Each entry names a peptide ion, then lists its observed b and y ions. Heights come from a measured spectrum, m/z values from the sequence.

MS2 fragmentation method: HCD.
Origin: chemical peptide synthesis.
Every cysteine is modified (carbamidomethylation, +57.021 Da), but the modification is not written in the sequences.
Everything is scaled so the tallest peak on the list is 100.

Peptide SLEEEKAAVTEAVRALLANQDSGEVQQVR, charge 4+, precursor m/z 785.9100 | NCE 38
175.119	55	y1
201.123	52	b2
265.656	4	y4^2
274.187	30	y2
315.190	6	y5^2
330.166	25	b3
402.246	48	y3
429.714	2	b8^2
451.738	2	y8^2
459.209	19	b4
505.267	1	b14^3
528.946	2	b15^3
529.772	1	b10^2
530.305	100	y4
573.281	1	y10^2
588.251	15	b5
628.341	5	y17^3
629.373	83	y5
629.812	1	b12^2
708.715	2	b20^3
716.346	5	b6
757.396	13	b14^2
758.416	27	y6
778.905	5	y14^2
785.419	1	y22^3
787.383	20	b7
792.915	21	b15^2
815.437	66	y7
849.457	31	b16^2
858.420	19	b8
902.469	69	y8
905.999	24	b17^2
941.518	16	b18^2
942.008	15	y17^2
957.489	9	b9
977.527	1	y18^2
998.539	13	b19^2
1017.496	44	y9
1058.536	2	b10
1092.572	1	y20^2
1120.082	2	b21^2
1145.555	4	y10
1187.579	1	b11
1256.630	1	b24^2
1258.616	1	b12
1259.597	2	y11

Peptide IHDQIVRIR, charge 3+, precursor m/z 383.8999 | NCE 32
175.119	15	y1
222.656	1	y3^2
247.622	1	b4^2
251.150	11	b2
272.190	1	y4^2
288.203	5	y2
328.732	3	y5^2
353.698	1	b6^2
366.177	1	b3
392.761	52	y6^2
431.748	1	b7^2
444.304	2	y3
450.275	100	y7^2
488.290	1	b8^2
494.236	6	b4
518.804	40	y8^2
543.373	3	y4
607.320	1	b5
656.457	2	y5
784.515	2	y6
862.489	1	b7
899.542	2	y7

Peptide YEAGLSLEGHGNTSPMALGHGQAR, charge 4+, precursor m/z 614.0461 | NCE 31
175.119	25	y1
284.651	14	y5^2
293.113	74	b2
313.162	16	y6^2
364.150	11	b3
369.704	9	y7^2
405.222	7	y8^2
421.172	5	b4
431.236	18	y4
511.916	5	y15^3
519.269	41	y10^2
530.923	7	y16^3
568.295	19	y5
573.938	5	y17^3
613.309	7	y12^2
625.316	62	y6
640.643	49	y19^3
678.338	15	y20^3
697.345	47	y21^3
698.841	14	y14^2
721.024	100	y22^3
738.401	24	y7
764.038	8	y23^3
767.371	13	y15^2
795.881	23	y16^2
809.438	23	y8
860.403	20	y17^2
916.945	9	y18^2
940.478	9	y9
960.461	13	y19^2
1037.531	20	y10

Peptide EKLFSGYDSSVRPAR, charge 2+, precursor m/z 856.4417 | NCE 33
175.119	96	y1
258.145	47	b2
343.209	81	y3
371.229	62	b3
671.331	54	y12^2
727.873	66	y13^2
772.442	92	y7
791.920	100	y14^2
940.441	57	b8
1194.586	39	y11
1369.675	57	b12

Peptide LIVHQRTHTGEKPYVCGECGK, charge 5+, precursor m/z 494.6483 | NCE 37
147.113	36	y1
204.134	39	y2
227.175	25	b2
355.633	14	y6^2
364.165	84	y3
493.208	17	y4
535.226	12	y9^2
550.229	73	y5
636.844	17	b11^2
669.644	11	y17^3
710.260	100	y6
715.330	14	y18^3
809.328	47	y7
972.391	17	y8
1069.444	33	y9

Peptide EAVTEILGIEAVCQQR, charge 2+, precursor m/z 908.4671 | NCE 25
175.119	6	y1
201.087	5	b2
300.155	5	b3
303.178	6	y2
401.203	6	b4
431.236	9	y3
502.253	2	y8^2
530.246	19	b5
587.306	1	y10^2
591.267	37	y4
643.330	37	b6
643.848	1	y11^2
690.335	18	y5
756.414	26	b7
758.893	3	y13^2
761.372	28	y6
813.435	21	b8
890.415	62	y7
926.519	18	b9
1003.499	20	y8
1055.562	7	b10
1060.520	100	y9
1126.599	7	b11
1173.604	43	y10
1225.667	4	b12
1286.688	13	y11
1415.731	3	y12
1516.779	3	y13

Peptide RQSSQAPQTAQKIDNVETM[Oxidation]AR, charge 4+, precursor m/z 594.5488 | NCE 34
175.119	25	y1
246.156	5	y2
294.148	5	b5^2
329.667	10	b6^2
372.199	6	b3
378.193	3	b7^2
393.191	4	y3
398.205	5	y10^3
459.231	19	b4
492.746	2	b9^2
494.239	24	y4
551.948	4	b15^3
573.289	41	y15^3
587.290	83	b5
596.803	8	y10^2
623.282	38	y5
656.342	6	b12^2
658.327	100	b6
696.351	9	y12^2
722.350	8	y6
746.875	19	y13^2
770.397	14	b14^2
810.904	10	y14^2
827.419	20	b15^2
836.393	11	y7
859.431	13	y15^2
883.438	5	b8
951.420	18	y8
984.486	5	b9
1064.504	12	y9
1065.516	6	b19^2
1183.581	3	b11
1192.599	7	y10

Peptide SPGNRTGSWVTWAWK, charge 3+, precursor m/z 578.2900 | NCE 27
147.113	22	y1
185.092	15	b2
242.114	4	b3
333.192	12	y2
346.182	6	y5^2
379.183	3	b8^2
395.716	3	y6^2
404.229	7	y3
472.223	19	b9^2
488.756	3	y7^2
521.757	9	b10^2
572.281	26	b11^2
590.309	18	y4
613.305	4	b6
689.357	4	y11^2
691.356	64	y5
700.839	5	b13^2
746.378	10	y12^2
757.359	13	b8
774.889	100	y13^2
790.425	27	y6
823.415	28	y14^2
943.438	18	b9
976.504	3	y7
1042.506	4	b10
1120.557	3	y9

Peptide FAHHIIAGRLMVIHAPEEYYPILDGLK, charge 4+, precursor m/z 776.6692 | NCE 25
147.113	29	y1
219.113	11	b2
317.218	15	y3
356.172	14	b3
378.237	15	y7^2
432.245	9	y4
459.768	9	y8^2
532.970	20	b14^3
556.649	32	b15^3
632.014	16	b17^3
673.879	15	b12^2
675.028	47	b18^3
718.869	100	y12^2
729.382	70	b19^3
730.421	23	b13^2
754.388	56	y13^2
755.466	68	y7
783.737	21	b20^3
798.951	37	b14^2
834.469	91	b15^2
871.149	11	y23^3
879.459	20	y15^2
916.835	17	y24^3
918.529	18	y8
929.820	12	b24^3
986.521	26	b26^3
994.514	11	y17^2
1012.038	14	b18^2
1051.056	28	y18^2
1210.635	10	y10
1436.731	21	y12